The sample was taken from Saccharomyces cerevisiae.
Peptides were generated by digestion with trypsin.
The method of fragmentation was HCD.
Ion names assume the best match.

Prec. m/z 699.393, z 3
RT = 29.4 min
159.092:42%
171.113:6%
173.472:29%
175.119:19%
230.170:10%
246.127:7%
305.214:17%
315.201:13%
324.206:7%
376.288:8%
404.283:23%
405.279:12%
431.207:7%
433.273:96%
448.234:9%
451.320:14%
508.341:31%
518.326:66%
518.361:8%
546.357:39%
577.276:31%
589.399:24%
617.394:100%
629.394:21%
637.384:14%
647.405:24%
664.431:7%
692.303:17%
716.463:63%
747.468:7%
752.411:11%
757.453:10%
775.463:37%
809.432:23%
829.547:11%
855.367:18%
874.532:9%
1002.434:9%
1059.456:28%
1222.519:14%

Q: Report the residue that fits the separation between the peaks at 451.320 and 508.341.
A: The distance between the peaks is 57.021, which fits the residue mass of glycine (G), 57.021.

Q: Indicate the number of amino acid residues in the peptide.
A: 14 amino acid residues.

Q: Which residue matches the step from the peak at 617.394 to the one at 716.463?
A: Subtraction gives 99.069, which matches the residue mass of valine (V) (99.068).

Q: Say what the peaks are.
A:
451.32,y1 +K(+304.21)
508.34,y2 +G
637.38,y3 +E
752.41,y4 +D
809.43,y5 +G
404.28,b1 +(+304.21)-V
518.33,b2 +N
617.39,b3 +V
716.46,b4 +V
829.55,b5 +L
376.29,a1
589.40,a3
171.11,int(LG)
159.09,imm W
305.21,tag ion

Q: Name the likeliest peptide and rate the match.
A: (+304.21)-VNVVLGSQWGDEGK(+304.21)
Confidence: firm

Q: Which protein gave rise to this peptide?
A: Adenylosuccinate synthetase (ADE12, P80210), residues 2 to 15.

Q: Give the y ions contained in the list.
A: y1, y2, y3, y4 and y5.